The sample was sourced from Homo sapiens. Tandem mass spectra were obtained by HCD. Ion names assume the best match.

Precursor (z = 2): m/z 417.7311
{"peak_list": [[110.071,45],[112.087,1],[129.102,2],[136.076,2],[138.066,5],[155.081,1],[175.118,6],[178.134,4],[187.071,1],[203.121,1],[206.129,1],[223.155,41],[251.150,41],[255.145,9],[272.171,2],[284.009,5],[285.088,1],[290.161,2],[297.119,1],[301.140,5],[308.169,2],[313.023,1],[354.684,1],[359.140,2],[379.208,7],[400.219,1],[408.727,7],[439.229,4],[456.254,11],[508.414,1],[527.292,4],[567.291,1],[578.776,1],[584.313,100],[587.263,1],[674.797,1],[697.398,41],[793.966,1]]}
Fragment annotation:
y1 175.118
y2 272.171
y4 456.254
y5 527.292
y6 584.313
y7 697.398
b2 251.150
b3 308.169
b4 379.208
y2-NH3 255.145
y4-NH3 439.229
y6-NH3 567.291
b3-H2O 290.161
a2 223.155
precursor-H2O++ 408.727
imm. H 110.071
imm. R-NH3 112.087
Leading candidate: HLGAPSPR
Confidence: secure
Mods: none
Calculated mass: 833.4508 Da
Organism: Homo sapiens